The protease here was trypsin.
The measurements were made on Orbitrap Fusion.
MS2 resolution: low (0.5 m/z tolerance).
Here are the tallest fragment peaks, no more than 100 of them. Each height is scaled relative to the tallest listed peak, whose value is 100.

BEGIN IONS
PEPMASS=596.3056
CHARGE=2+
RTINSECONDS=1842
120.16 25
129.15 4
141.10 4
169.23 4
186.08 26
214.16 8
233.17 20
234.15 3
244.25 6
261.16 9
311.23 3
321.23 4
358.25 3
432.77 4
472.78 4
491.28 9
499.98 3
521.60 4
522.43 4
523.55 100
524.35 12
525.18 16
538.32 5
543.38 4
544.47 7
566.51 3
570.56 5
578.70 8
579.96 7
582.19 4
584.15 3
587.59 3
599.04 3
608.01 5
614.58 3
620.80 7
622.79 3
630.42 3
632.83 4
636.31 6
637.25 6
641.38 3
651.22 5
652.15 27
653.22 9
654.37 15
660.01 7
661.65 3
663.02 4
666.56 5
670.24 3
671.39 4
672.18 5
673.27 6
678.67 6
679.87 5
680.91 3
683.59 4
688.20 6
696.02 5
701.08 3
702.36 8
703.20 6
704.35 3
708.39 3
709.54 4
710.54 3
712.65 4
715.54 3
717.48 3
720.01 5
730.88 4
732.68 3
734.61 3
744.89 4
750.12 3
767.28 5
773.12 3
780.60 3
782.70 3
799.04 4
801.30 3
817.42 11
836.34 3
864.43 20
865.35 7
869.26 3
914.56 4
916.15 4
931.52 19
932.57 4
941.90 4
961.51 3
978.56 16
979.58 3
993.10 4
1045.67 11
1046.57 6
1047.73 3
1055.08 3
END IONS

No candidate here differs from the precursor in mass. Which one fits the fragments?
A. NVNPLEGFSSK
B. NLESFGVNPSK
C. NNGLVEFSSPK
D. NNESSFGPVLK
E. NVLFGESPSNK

The answer is A, NVNPLEGFSSK. Compare the matched b and y ions: 11 for A, 3 for B, 2 for C, 4 for D and 9 for E.

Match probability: 0.99
Fragment ions: 186.08 a2, 120.16 Imm-F, 864.43 y8, 978.56 y9, 525.18 y5, 654.37 y6, 1045.67 b10, 214.16 b2, 865.35 y8 M+1, 636.31 y6-H2O, 1046.57 b10 M+1, 538.32 b5, 321.23 y3, 129.15 y1-H2O, 234.15 y2, 961.51 y9-NH3, 311.23 b3-NH3, 979.58 y9 M+1